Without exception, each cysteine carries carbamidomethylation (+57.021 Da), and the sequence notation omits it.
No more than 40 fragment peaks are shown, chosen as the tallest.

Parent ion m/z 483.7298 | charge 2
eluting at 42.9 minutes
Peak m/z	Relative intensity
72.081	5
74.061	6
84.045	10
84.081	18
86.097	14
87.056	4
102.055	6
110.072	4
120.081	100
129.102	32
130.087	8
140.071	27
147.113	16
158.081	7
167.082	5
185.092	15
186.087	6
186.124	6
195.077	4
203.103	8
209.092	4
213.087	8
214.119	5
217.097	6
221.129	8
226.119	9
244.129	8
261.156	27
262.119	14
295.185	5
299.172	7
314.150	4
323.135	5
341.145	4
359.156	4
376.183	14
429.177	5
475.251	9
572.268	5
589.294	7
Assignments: 72.08 (imm(V)), 74.06 (imm(T)), 84.05 (imm(E-H2O)), 84.08 (imm(K-NH3)), 87.06 (imm(N)), 102.06 (a1), 120.08 (imm(F)), 129.10 (y1-H2O), 130.09 (y1-NH3), 147.11 (y1), 186.12 (internal NV-CO), 203.10 (a2), 213.09 (b2-H2O), 214.12 (internal NV), 244.13 (y2-NH3), 261.16 (y2), 262.12 (internal FN), 359.16 (y3-NH3), 376.18 (y3), 475.25 (y4), 572.27 (y5-NH3), 589.29 (y5)
Sequences that fit:
1) ETFNVDNK - 99%
Modifications: none
Molecular formula: C41H63N11O16
Intensity explained: 70%
Bond coverage: 5 of 7
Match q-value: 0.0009

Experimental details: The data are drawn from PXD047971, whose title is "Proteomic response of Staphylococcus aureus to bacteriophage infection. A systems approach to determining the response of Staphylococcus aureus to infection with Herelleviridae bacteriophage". Sample: Staphylococcus aureus. Sample conditions: strain: SA191REV (sequence type 239); material: cells; medium: LB. The digestion used trypsin. The spectra were recorded on Q Exactive HF.